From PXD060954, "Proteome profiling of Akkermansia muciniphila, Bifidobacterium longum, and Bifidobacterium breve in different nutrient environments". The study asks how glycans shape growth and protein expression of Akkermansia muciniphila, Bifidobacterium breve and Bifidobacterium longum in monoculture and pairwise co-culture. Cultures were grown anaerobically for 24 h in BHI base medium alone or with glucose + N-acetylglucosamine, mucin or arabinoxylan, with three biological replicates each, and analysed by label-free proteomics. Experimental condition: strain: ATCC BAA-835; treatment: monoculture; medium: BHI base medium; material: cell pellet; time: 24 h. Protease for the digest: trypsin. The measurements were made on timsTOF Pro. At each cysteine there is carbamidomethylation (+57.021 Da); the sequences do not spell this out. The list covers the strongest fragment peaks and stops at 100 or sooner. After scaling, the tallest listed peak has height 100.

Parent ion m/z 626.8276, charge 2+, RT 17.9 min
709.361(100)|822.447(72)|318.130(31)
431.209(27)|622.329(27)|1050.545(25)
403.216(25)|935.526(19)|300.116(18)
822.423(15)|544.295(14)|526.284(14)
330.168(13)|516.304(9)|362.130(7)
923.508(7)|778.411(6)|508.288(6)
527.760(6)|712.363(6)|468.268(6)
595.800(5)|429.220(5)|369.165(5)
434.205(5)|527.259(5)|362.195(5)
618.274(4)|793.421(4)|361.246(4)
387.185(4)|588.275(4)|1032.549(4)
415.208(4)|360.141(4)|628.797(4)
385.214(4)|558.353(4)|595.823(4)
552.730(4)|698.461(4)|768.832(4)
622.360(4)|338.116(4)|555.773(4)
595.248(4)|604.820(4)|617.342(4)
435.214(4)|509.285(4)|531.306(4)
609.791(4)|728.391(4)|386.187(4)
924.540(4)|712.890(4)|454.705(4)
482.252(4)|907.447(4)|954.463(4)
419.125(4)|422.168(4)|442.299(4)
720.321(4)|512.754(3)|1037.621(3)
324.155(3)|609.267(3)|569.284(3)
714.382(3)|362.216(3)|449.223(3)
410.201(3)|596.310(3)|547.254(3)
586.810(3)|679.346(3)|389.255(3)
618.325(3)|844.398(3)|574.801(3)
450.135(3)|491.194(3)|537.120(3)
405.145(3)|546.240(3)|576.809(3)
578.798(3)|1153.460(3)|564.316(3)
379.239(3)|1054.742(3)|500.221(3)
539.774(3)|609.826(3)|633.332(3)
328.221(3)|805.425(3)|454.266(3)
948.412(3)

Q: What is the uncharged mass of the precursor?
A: The neutral mass is 1251.641 Da, from (m/z − 1.00728) × 2.

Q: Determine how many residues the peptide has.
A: 11 residues in total.

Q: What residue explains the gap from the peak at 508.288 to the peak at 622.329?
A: Spacing 114.041 -> asparagine (N), residue mass 114.043.

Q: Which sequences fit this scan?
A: TTDLLSNYGIR
Estimated probability: 0.99
Next best: none in contention

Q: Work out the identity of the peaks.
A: 300.116 b3-H2O; 318.130 b3; 403.216 y7-NH3²⁺; 422.168 internal-SNYG; 431.209 b4; 468.268 y8²⁺; 508.288 y4; 516.304 a5; 526.284 b5-H2O; 544.295 b5; 618.325 p-NH3²⁺; 622.329 y5; 709.361 y6; 805.425 y7-NH3; 822.447 y7; 935.526 y8; 1032.549 y9-H2O; 1050.545 y9

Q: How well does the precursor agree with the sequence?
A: The computed m/z is 626.8302; the error is therefore -4.2 ppm.

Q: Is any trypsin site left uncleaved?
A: Zero.

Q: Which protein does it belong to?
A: Outer membrane autotransporter barrel domain protein (Amuc_1039, B2UQY0), residues 1000 to 1010; the same sequence is also encoded elsewhere (other genes: 1).